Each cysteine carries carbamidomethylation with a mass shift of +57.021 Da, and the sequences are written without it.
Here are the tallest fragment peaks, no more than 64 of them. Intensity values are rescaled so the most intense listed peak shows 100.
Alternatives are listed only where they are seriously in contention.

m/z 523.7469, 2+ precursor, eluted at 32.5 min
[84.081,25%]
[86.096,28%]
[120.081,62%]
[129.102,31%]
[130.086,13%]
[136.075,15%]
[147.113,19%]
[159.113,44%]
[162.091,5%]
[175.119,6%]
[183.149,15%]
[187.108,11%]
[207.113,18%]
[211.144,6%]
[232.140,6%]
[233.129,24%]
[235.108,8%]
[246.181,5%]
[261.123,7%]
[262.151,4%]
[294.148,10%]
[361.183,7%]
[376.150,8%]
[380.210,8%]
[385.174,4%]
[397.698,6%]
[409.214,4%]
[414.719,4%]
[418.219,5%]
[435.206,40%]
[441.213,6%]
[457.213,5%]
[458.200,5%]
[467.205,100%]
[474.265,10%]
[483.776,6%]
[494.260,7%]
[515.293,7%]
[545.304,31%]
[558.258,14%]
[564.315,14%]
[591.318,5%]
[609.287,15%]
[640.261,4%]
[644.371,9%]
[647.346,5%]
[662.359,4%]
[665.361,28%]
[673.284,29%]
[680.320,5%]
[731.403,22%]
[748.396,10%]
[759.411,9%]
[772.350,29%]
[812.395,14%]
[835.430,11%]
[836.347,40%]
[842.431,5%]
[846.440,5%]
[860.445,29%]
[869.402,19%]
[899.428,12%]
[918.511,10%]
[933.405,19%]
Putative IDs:
1. LPYDTYM[+15.9949]K, probability 0.99
Calculated mass: 1045.4790 Da
Protein match: PROP1-like PPR domain-containing protein (KIW84_074136, A0A9D4ZY80)
Location: 953-960
Taxon: Pisum sativum
Observed mass: 1045.479 Da
Residues the ladder does not order: none
Fragment assignments:
ion	m/z
immonium K-NH3	84.08
immonium L/I	86.10
y1-H2O	129.10
y1-NH3	130.09
immonium Y	136.08
y1	147.11
a2	183.15
b2	211.14
y2	294.15
internal-PYD	376.15
y7-CH4SO++	435.21
y3	457.21
y7-H2O++	458.20
y7++	467.21
y4-CH4SO	494.26
y4	558.26
y5-CH4SO	609.29
internal-PYDTY	640.26
y5	673.28
y6-CH4SO	772.35
y6	836.35
y7-CH4SO	869.40
y7	933.41
Apparently also in the isolation window: SVESVAIEGR, charge 2, m/z 523.78; its peaks: y1 175.12, b2 187.11, y2 232.14, y3 361.18, y4 474.27, y5 545.30, y6 644.37, y7 731.40, y8 860.45

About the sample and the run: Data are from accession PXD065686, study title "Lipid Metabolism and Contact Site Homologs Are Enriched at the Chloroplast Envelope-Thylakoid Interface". The sample comes from Lathyrus oleraceus. Sample details: material: chloroplast membrane fraction; extract: sucrose gradient membrane fraction, in-gel tryptic digest. Digestion protease: trypsin. The data come from Orbitrap Eclipse.